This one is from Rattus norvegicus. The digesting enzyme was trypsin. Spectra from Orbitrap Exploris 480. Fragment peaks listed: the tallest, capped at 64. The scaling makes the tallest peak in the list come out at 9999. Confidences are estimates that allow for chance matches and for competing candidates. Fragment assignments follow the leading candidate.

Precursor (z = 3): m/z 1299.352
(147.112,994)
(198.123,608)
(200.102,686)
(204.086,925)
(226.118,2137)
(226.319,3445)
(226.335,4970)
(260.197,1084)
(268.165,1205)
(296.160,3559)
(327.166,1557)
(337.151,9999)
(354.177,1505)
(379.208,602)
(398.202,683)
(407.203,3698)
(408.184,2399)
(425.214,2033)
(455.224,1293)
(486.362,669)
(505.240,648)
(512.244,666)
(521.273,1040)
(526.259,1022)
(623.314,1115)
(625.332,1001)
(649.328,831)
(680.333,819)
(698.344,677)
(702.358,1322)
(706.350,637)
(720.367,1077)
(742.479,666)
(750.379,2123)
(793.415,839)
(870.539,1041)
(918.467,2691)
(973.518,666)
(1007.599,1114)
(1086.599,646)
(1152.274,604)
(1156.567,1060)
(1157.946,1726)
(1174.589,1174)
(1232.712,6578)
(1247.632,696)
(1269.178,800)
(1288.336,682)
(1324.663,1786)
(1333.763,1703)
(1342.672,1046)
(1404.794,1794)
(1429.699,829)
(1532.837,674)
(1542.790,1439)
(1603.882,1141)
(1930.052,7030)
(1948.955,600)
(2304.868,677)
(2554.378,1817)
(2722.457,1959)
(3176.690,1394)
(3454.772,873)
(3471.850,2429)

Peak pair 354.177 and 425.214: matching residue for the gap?
The gap is 71.037, which matches alanine (A), residue mass 71.037.

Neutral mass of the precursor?
The value is 3895.034 Da, the product of (m/z − 1.00728) and 3.

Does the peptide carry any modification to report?
The answer is no.

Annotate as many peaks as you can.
{"147.11": "y1", "260.20": "y2", "486.36": "y4", "742.48": "y6", "870.54": "y7", "1007.60": "y8", "1232.71": "y10", "1333.76": "y11", "1404.79": "y12", "1603.88": "y14", "1930.05": "y17", "2554.38": "y23", "2722.46": "y25", "3176.69": "y29", "3471.85": "y32", "226.12": "b2", "354.18": "b3", "425.21": "b4", "720.37": "b7", "1174.59": "b11", "1342.67": "b13", "1269.18": "y23-NH3^2+", "3454.77": "y32-NH3", "337.15": "b3-NH3", "407.20": "b4-H2O", "408.18": "b4-NH3", "505.24": "b5-NH3", "702.36": "b7-H2O", "1156.57": "b11-H2O", "1324.66": "b13-H2O", "198.12": "a2", "200.10": "int QA", "268.17": "int GLP", "296.16": "int PPT", "327.17": "int TPQ", "398.20": "int QTPA", "455.22": "int TPQQ", "512.24": "int PQTQG", "521.27": "int PPTPQ", "526.26": "int PTQAQ", "623.31": "int PQQTPA", "625.33": "int PQTQGL", "649.33": "int PPTPQQ"}

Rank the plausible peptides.
#1 QPQAPPTPQQTPAPQTQGLPTQAQATPQHQQQLLLK (confidence 99%)

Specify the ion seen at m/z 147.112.
The identity of the m/z 147.112 peak is y1: the last residue (K), charge 1+.